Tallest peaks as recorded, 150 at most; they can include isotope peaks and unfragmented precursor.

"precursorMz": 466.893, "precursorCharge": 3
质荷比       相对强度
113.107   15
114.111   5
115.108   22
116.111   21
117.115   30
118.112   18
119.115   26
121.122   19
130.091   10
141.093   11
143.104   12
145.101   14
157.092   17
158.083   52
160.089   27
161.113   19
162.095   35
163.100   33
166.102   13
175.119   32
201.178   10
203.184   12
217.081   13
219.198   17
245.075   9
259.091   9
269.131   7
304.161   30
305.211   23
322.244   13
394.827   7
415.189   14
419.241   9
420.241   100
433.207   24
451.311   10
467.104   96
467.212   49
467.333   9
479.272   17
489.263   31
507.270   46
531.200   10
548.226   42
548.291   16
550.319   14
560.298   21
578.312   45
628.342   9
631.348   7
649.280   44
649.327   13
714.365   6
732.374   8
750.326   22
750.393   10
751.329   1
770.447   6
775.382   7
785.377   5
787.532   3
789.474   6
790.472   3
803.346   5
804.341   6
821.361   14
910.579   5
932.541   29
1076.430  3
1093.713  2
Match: [+304.2054]-DSAATTDEER
Est. probability: 99%
Modified residues: an iTRAQ 8-plex tag on the N-terminus | Elemental formula: C48[13C]7H91N16[15N]O25 | Monoisotopic mass: 1397.6577 Da | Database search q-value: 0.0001 | Protein match: DNA damage-binding protein 1 (DDB1, Q16531) | Location: 980-989 | Measured neutral mass: 1397.657 Da | Residues whose order the peaks leave open: none
Ions assigned: 175.119 y1+, 304.161 y2+, 433.207 y3+, 548.226 y4+, 649.280 y5+, 750.326 y6+, 821.361 y7+, 420.241 b1+, 507.270 b2+, 578.312 b3+, 750.393 b5+, 415.189 y3-H2O+, 531.200 y4-NH3+, 803.346 y7-H2O+, 804.341 y7-NH3+, 489.263 b2-H2O+, 560.298 b3-H2O+, 732.374 b5-H2O+, 479.272 a2+, 550.319 a3+, 217.081 internal TD, 245.075 internal DE, 259.091 internal EE, 305.211 whole tag, 113.107 reporter, 114.111 reporter, 115.108 reporter, 116.111 reporter, 117.115 reporter, 118.112 reporter, 119.115 reporter, 121.122 reporter, 751.329 y6+ isotope

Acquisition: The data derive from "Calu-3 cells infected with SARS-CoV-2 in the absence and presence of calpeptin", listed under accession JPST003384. Species sampled: Homo sapiens. The sample: strain: Calu-3; material: cells. Digestion of the proteins employed trypsin. Instrument used: TripleTOF 5600.